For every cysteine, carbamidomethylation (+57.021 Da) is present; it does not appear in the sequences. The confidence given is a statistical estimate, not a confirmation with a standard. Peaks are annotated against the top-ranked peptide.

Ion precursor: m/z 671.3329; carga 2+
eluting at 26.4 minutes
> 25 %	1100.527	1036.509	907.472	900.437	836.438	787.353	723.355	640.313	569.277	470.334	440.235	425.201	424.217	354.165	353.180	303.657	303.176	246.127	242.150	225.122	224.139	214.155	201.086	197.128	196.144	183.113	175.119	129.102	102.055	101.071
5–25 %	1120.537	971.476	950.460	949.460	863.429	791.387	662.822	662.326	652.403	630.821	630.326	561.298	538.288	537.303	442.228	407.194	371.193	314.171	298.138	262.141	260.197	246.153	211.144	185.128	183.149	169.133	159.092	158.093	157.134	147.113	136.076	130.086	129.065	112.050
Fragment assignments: 175.12 = y(1) +R, 303.18 = y(2) +Q, 440.24 = y(3) +H, 569.28 = y(4) +E, 640.31 = y(5) +A, 787.35 = y(6) +M(+15.99), 900.44 = y(7) +L, 971.48 = y(8) +A, 1100.53 = y(9) +E, 242.15 = b(2) +QL, 371.19 = b(3) +E, 442.23 = b(4) +A, 158.09 = y(1)-17, 723.36 = y(6)-64, 836.44 = y(7)-64, 907.47 = y(8)-64, 1036.51 = y(9)-64, 224.14 = b(2)-18, 225.12 = b(2)-17, 353.18 = b(3)-18, 354.17 = b(3)-17, 424.22 = b(4)-18, 425.20 = b(4)-17, 537.30 = b(5)-18, 538.29 = b(5)-17, 101.07 = a(1), 214.16 = a(2), 662.33 = prec-18(2+), 662.82 = prec-17(2+), 157.13 = int AL-28, 185.13 = int AL, 201.09 = int EA, 314.17 = int LEA, 102.06 = immonium E
Peptide call: QLEALM(+15.99)AEHQR
Assignment confidence: 99%
Chemical formula: C55H92N18O19S
Calculated mass: 1340.6507 Da
Matched intensity: 67%
Backbone bonds with an ion: 9 of 10
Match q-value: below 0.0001
Protein's organism: Homo sapiens
Observed mass: 1340.651 Da

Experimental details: The study covers Caenorhabditis elegans and Homo sapiens. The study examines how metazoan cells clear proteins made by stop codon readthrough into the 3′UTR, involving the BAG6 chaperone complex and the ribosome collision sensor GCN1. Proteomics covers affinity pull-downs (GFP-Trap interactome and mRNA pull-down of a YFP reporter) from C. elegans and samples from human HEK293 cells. The protein sample was treated with trypsin for digestion. Precursors were fragmented using HCD; instrument: Q Exactive HF.